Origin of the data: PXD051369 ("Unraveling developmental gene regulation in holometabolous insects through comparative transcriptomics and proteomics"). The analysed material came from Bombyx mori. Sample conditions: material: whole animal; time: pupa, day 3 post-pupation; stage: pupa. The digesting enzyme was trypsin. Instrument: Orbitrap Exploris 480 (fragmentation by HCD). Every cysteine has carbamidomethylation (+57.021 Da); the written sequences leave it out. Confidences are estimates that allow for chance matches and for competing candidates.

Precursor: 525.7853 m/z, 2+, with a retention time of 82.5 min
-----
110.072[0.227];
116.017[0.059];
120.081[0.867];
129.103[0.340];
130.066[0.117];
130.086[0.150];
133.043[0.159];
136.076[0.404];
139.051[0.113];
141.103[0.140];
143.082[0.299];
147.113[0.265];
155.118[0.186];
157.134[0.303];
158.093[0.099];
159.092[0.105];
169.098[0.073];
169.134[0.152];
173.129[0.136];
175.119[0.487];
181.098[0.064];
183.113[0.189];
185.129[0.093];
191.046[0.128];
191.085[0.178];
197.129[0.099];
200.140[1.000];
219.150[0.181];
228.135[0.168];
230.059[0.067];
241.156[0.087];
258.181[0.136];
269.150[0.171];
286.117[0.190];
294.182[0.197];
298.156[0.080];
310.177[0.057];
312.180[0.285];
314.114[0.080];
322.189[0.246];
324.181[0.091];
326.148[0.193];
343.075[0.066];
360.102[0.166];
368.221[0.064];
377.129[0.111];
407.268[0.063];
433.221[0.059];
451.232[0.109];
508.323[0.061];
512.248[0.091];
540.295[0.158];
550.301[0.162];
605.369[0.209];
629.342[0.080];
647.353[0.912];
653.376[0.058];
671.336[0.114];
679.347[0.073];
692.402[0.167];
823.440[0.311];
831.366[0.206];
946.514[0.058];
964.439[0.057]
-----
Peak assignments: y1 +K (147.113); y2 +F (294.182); y3 +L (407.268); y5 +PT (605.369); y6 +S (692.402); y7 +M (823.440); b2 +NI (228.135); y1-H2O (129.103); y1-NH3 (130.086); a2 (200.140); immonium F (120.081)
Call: NIMSPTLFK
Estimated probability: 99%
Other contenders: none close
Chemical formula: C48H79N11O13S | Share of listed intensity explained: 31% | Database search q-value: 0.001 | Protein match: Vesicle tethering protein Uso1/P115-like head domain-containing protein (A0A8R2R3D2) | Taxon: Bombyx mori | Order not shown by the fragments: N1-I2, P5-T6